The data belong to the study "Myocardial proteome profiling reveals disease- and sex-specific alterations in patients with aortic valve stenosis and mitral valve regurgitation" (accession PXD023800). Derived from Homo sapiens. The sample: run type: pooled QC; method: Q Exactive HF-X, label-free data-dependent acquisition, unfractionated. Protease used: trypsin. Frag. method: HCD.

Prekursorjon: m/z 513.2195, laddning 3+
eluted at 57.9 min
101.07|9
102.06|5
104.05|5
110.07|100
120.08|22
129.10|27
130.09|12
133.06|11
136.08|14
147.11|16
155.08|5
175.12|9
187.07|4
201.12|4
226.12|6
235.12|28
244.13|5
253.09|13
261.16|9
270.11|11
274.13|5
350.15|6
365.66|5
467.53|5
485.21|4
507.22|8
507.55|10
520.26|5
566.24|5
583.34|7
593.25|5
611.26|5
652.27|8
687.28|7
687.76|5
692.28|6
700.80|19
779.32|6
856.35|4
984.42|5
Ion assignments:
147.11  y1 +K
261.16  y2 +N
520.26  y5 +GAM
984.42  y10
566.24  y11^2+ +F
652.27  y13^2+ +GD
700.80  y14^2+ +P
467.53  y14^3+
235.12  b2 +HP
611.26  b6
129.10  y1-18
130.09  y1-17
244.13  y2-17
692.28  y14-17^2+
274.13  b3-18
593.25  b6-18
687.76  b14-17^2+
507.22  prec-18^3+
507.55  prec-17^3+
155.08  internal PG
270.11  internal PGD
101.07  imm(Q)
104.05  imm(M)
110.07  imm(H)
120.08  imm(F)
Call: HPGDFGADAQGAMNK plus a sodium ion in place of a proton (+21.982 Da), site not determined (highly likely)
Protein's organism: Homo sapiens; Measured neutral mass: 1536.637 Da